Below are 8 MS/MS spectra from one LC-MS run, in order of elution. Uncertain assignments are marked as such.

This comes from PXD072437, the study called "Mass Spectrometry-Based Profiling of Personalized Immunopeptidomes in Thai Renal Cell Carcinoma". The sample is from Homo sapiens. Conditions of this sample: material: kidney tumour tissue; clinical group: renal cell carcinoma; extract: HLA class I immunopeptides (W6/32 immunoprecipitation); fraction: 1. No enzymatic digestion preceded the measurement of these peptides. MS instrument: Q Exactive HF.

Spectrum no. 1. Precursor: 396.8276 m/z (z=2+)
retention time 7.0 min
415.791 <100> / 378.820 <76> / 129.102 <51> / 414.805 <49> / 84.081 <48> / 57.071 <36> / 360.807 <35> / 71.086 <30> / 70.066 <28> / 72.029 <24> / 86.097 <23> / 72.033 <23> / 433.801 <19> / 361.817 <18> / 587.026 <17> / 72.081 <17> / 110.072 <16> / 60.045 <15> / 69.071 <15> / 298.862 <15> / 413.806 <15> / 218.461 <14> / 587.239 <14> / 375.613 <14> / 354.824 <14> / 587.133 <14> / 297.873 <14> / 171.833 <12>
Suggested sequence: none found

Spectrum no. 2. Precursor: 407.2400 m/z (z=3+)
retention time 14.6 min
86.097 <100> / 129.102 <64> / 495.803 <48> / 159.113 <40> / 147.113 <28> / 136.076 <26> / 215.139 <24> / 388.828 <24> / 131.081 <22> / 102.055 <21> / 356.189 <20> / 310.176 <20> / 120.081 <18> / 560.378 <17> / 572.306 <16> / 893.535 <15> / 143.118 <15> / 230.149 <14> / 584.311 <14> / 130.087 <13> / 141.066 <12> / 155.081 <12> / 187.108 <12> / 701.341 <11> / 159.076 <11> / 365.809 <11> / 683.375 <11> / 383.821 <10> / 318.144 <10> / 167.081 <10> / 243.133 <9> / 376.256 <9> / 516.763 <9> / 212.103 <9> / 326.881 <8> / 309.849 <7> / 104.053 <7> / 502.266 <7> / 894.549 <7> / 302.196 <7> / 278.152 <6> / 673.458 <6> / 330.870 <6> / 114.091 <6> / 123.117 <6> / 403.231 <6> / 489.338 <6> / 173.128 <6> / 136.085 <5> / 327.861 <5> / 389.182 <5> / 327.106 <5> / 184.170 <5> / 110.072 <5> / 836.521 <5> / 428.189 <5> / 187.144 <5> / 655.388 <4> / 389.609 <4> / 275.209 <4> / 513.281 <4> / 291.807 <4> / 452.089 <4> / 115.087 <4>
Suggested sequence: ASAPGYLAITKK, very high, 99%
Theoretical neutral mass: 1218.6972 Da
Bond coverage: 10 of 11
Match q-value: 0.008
From protein: Carboxypeptidase E (CPE, P16870)
Peak labels: 86.097 = imm. L/I, 129.102 = y1-H2O, 130.087 = y1-NH3, 131.081 = a2, 136.076 = imm. Y, 141.066 = b2-H2O, 147.113 = y1, 159.076 = b2, 212.103 = b3-H2O, 275.209 = y2, 318.144 = int(PGY), 330.870 = y9^3, 376.256 = y3, 389.182 = int(APGY), 489.338 = y4, 495.803 = y9^2, 502.266 = int(PGYLA), 560.378 = y5, 673.458 = y6, 836.521 = y7, 893.535 = y8

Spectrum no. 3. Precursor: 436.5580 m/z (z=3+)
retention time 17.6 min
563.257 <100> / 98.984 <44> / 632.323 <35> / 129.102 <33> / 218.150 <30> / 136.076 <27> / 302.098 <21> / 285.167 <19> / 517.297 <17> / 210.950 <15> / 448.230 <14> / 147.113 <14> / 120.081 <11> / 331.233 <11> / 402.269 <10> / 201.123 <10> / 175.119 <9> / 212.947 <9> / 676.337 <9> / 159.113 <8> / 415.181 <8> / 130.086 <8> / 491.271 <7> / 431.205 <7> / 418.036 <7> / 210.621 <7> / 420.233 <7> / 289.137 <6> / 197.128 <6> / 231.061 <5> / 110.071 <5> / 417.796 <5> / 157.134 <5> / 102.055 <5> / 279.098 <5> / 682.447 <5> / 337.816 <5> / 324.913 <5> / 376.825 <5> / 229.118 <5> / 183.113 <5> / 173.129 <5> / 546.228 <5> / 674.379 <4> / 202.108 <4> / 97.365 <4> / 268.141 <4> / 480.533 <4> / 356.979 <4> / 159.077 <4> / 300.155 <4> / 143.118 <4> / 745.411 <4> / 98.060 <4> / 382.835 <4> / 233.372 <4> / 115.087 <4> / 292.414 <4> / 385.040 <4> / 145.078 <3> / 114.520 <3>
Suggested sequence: RQYDIDDAIAK, very high, 99%
Theoretical neutral mass: 1306.6517 Da
Bond coverage: 9 of 10
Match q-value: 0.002
From protein: Plectin (PLEC, Q15149)
Peak labels: 129.102 = y1-H2O, 130.086 = y1-NH3, 136.076 = imm. Y, 147.113 = y1, 201.123 = y2-NH3, 218.150 = y2, 229.118 = int(DI), 231.061 = int(DD), 268.141 = b2-NH3, 279.098 = int(YD), 285.167 = b2, 300.155 = int(DAI), 302.098 = int(DDA), 331.233 = y3, 402.269 = y4, 415.181 = int(IDDA), 420.233 = a3, 431.205 = b3-NH3, 448.230 = b3, 517.297 = y5, 546.228 = b4-NH3, 563.257 = b4, 632.323 = y6, 676.337 = b5, 745.411 = y7

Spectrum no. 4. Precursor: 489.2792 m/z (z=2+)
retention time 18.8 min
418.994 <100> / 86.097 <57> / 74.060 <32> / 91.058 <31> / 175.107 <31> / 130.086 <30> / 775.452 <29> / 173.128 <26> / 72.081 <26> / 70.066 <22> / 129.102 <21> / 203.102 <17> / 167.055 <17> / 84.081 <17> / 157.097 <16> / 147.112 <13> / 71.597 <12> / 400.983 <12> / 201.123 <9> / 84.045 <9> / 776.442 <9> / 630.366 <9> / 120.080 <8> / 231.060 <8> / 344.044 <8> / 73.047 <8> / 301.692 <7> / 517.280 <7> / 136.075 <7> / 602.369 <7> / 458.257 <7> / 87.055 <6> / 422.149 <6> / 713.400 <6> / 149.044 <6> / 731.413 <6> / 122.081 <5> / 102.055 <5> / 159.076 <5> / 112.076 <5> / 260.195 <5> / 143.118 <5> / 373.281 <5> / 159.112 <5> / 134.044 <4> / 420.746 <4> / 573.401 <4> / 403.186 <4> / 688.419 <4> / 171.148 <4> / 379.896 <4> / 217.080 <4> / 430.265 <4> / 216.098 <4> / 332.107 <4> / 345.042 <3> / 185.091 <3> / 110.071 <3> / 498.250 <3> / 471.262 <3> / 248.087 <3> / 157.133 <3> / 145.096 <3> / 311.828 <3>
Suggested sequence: TTSDSILLK, very high, 99%
Theoretical neutral mass: 976.5441 Da
Bond coverage: 6 of 8
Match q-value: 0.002
From protein: Target of Nesh-SH3 (ABI3BP, Q7Z7G0)
Peak labels: 74.060 = a1, 84.081 = imm. K-NH3, 86.097 = imm. L/I, 129.102 = y1-H2O, 130.086 = y1-NH3, 147.112 = y1, 175.107 = a2, 185.091 = b2-H2O, 203.102 = b2, 260.195 = y2, 373.281 = y3, 573.401 = y5, 688.419 = y6, 775.452 = y7

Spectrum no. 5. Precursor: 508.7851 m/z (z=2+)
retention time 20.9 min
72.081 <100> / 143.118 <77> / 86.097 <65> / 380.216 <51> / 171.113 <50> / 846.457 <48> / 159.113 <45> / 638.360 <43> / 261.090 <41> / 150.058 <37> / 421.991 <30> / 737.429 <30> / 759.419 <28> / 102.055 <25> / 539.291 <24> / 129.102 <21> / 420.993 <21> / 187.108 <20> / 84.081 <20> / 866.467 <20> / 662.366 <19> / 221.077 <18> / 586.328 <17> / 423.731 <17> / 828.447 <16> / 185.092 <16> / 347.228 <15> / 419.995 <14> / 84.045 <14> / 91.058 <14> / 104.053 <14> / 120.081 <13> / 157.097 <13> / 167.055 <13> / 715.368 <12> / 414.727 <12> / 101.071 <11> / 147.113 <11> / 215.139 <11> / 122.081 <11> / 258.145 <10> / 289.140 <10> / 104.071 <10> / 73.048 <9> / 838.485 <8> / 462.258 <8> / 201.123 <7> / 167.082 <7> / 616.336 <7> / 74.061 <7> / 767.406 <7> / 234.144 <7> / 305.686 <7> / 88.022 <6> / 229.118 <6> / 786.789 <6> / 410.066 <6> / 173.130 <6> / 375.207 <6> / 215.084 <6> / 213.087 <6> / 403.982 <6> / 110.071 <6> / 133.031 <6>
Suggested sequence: AVSPSLDLSK, very high, 99%
Theoretical neutral mass: 1015.5550 Da
Bond coverage: 7 of 9
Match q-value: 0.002
From protein: Filamin-A (FLNA, P21333)
Peak labels: 72.081 = imm. V, 84.081 = imm. K-NH3, 86.097 = imm. L/I, 129.102 = y1-H2O, 143.118 = a2, 147.113 = y1, 157.097 = int(SP-CO), 159.113 = int(VS-CO), 167.082 = int(SP-H2O), 171.113 = b2, 173.130 = int(SL-CO), 185.092 = int(SP), 187.108 = int(VS), 201.123 = int(SL), 229.118 = int(LD), 234.144 = y2, 258.145 = b3, 347.228 = y3, 380.216 = y7^2, 414.727 = y8-H2O^2, 423.731 = y8^2, 462.258 = y4, 662.366 = y6, 759.419 = y7, 828.447 = y8-H2O, 846.457 = y8

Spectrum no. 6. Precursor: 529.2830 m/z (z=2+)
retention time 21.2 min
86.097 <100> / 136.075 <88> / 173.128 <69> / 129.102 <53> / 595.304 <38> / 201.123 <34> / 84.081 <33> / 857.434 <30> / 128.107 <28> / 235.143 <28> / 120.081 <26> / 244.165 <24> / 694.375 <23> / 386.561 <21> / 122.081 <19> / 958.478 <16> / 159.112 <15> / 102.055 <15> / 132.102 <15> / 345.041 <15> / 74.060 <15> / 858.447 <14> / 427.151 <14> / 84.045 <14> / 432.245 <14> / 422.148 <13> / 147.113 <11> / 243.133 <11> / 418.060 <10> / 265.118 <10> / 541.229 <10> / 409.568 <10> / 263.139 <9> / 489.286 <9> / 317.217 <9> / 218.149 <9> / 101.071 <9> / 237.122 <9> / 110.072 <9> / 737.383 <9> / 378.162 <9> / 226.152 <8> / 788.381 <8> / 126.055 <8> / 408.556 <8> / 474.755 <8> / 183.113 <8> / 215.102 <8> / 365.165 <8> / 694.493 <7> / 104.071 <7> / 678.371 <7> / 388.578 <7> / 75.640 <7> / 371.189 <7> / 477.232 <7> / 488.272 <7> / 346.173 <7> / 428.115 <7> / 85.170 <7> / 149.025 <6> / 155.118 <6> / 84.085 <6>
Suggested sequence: VTYVYDVAK, very high, 99%
Theoretical neutral mass: 1056.5492 Da
Bond coverage: 8 of 8
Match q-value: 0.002
From protein: Serine/threonine-protein kinase Nek7 (NEK7, Q8TDX7)
Peak labels: 74.060 = imm. T, 84.081 = imm. K-NH3, 129.102 = y1-H2O, 136.075 = imm. Y, 147.113 = y1, 173.128 = a2, 183.113 = b2-H2O, 201.123 = b2, 218.149 = y2, 317.217 = y3, 346.173 = b3-H2O, 378.162 = int(VYD), 432.245 = y4, 477.232 = int(VYDV), 541.229 = int(YVYD), 595.304 = y5, 694.375 = y6, 857.434 = y7, 958.478 = y8

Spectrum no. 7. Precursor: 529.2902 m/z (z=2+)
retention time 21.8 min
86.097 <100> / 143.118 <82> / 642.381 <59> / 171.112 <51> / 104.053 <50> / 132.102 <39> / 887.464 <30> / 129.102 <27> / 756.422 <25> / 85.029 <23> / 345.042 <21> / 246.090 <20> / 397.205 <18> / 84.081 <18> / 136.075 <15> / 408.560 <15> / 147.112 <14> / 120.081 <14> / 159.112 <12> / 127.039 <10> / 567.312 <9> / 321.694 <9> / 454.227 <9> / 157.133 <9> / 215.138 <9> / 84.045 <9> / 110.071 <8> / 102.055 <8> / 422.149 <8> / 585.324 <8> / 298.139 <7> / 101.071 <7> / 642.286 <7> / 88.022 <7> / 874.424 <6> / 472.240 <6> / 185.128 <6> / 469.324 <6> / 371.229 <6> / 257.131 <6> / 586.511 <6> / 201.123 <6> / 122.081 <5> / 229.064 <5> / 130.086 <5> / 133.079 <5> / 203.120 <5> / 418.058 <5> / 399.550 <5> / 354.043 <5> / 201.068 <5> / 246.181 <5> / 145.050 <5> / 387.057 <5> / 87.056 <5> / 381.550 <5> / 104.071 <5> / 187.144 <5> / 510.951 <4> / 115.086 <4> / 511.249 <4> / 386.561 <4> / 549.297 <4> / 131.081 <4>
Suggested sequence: AVMNPAEVVK, very high, 98%
Theoretical neutral mass: 1056.5638 Da
Bond coverage: 5 of 9
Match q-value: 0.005
From protein: Mitoferrin-1 (SLC25A37, Q9NYZ2)
Peak labels: 84.045 = imm. E-H2O, 84.081 = imm. K-NH3, 87.056 = imm. N, 102.055 = imm. E, 104.053 = imm. M, 129.102 = y1-H2O, 130.086 = y1-NH3, 143.118 = a2, 147.112 = y1, 171.112 = b2, 246.181 = y2, 298.139 = int(PAE), 321.694 = y6^2, 397.205 = int(PAEV), 642.381 = y6, 756.422 = y7, 887.464 = y8

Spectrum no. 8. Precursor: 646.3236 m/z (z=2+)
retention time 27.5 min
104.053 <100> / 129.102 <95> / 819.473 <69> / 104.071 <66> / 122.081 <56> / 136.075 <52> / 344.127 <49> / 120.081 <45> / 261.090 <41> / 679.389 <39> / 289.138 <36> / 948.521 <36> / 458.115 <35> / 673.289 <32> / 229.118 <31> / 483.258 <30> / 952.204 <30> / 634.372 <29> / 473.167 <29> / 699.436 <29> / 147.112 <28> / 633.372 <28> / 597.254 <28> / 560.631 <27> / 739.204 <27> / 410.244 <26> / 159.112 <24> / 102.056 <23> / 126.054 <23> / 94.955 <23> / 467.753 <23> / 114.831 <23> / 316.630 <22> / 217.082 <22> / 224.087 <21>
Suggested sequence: (-17.03)-QTMESVNLMKK, high, 90%
Theoretical neutral mass: 1290.6312 Da
Bond coverage: 4 of 10
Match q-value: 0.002
From protein: Platelet-activating factor acetylhydrolase 2, cytoplasmic (PAFAH2, Q99487)
Peak labels: 102.056 = imm. E, 104.053 = imm. M, 129.102 = y1-H2O, 147.112 = y1, 344.127 = b3, 410.244 = y7^2, 473.167 = b4, 633.372 = y5, 819.473 = y7, 948.521 = y8